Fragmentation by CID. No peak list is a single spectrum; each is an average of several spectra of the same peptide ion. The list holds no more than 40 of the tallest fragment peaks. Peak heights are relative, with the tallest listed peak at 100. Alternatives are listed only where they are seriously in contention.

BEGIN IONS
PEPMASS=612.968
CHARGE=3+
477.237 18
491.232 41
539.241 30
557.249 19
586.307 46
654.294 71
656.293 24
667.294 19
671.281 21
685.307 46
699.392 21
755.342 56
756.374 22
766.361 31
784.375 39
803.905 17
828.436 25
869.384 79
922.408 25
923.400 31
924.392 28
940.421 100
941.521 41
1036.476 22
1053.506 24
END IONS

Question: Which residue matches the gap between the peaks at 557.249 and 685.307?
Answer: Subtraction gives 128.058, which matches the residue mass of glutamine (Q) (128.059).

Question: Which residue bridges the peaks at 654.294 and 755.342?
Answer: The interval measures 101.048 and matches threonine (T), residue mass 101.048.

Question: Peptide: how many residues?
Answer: Residues: 16.

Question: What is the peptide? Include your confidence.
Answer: EAINEQVIANTYANMR [very high, 99%]

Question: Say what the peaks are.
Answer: 491.232 y4, 654.294 y5, 755.342 y6, 869.384 y7, 940.421 y8, 1053.506 y9, 557.249 b5, 685.307 b6, 784.375 b7, 922.408 y8-H2O, 923.400 y8-NH3, 1036.476 y9-NH3, 539.241 b5-H2O, 667.294 b6-H2O, 766.361 b7-H2O, 756.374 a7, 924.392 y8-NH3+i

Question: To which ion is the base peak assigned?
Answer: The annotation at m/z 940.421 is y8, which stands for the last 8 residues (ANTYANMR), charge 1+.